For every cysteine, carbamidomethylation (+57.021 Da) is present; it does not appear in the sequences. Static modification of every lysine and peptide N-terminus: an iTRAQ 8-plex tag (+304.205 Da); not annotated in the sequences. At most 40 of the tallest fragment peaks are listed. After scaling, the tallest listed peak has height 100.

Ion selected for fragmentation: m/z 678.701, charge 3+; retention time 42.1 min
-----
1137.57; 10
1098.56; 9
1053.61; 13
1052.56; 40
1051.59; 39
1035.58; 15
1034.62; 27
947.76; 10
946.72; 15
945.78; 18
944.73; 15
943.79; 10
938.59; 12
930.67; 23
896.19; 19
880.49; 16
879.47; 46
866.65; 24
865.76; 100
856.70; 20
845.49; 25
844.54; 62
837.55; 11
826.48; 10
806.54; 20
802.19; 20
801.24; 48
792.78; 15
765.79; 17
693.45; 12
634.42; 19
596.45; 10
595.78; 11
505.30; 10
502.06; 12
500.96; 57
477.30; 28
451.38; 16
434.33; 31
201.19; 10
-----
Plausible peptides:
#1 EASTLIDRPAPQFER - very high, 99%
PTMs: only the fixed ones
Elemental formula: C82[13C]7H144N25[15N]O28
Theoretical neutral mass: 2033.0849 Da
Matched intensity: 58%
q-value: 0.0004
Neutral mass: 2033.081 Da
Stretches of unproven order: S3-T4, I6-D7, P9-Q12
Annotation:
b13++	865.76
y7	844.54
y8++	500.96
y14++	801.24
b1	434.33
a2	477.30
b7	1034.62
y7 iso1	845.49
b14++	930.67
b5	806.54
y13++	765.79
y3	451.38
b12++	792.78
b7 iso1	1035.58
b4	693.45
b8++	595.78
y7-H2O	826.48
b2	505.30
y9-NH3	1098.56

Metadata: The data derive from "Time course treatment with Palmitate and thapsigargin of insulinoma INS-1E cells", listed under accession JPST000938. Source organism: Rattus rattus. Sample conditions: material: INS-1E insulinoma cells; strain: INS-1E. Proteolysis was carried out with trypsin. How were the spectra acquired? On LTQ Orbitrap Velos, using CID. Fragment m/z values are accurate only to about 0.5.